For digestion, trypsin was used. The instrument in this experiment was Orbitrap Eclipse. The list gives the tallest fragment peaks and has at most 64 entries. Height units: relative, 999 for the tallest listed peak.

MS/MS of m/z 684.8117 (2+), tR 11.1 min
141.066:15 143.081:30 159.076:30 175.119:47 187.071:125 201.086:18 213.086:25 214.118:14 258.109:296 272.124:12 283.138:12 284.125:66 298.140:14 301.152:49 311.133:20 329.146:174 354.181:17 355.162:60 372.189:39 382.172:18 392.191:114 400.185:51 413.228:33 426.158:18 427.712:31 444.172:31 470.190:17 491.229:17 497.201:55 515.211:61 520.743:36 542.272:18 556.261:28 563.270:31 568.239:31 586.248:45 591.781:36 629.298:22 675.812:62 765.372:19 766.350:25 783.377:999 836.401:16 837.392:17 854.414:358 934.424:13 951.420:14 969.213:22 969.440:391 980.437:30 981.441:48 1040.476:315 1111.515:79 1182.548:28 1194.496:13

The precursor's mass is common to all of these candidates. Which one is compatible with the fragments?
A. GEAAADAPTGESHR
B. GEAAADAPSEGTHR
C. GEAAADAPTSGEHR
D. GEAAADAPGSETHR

GEAAADAPGSETHR, candidate D. Number of matched b and y ions: 19 for A, 20 for B, 19 for C and 22 for D.

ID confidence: almost certain
Explained peaks: 143.081 AA internal; 159.076 a2; 175.119 y1; 187.071 b2; 201.086 EA internal; 214.118 AAA internal; 258.109 b3; 272.124 EAA internal; 284.125 DAP internal; 301.152 a4; 311.133 b4-H2O; 329.146 b4; 355.162 ADAP internal; 372.189 a5; 382.172 b5-H2O; 392.191 y7(2+); 400.185 b5; 413.228 y3; 427.712 y8(2+); 497.201 b6-H2O; 515.211 b6; 520.743 y10(2+); 542.272 y4; 556.261 y11(2+); 568.239 b7-H2O; 586.248 b7; 591.781 y12(2+); 629.298 y5; 675.812 precursor-H2O(2+); 765.372 y7-H2O; 766.350 y7-NH3; 783.377 y7; 836.401 y8-H2O; 837.392 y8-NH3; 854.414 y8; 969.440 y9; 1040.476 y10; 1111.515 y11; 1182.548 y12; 1194.496 b13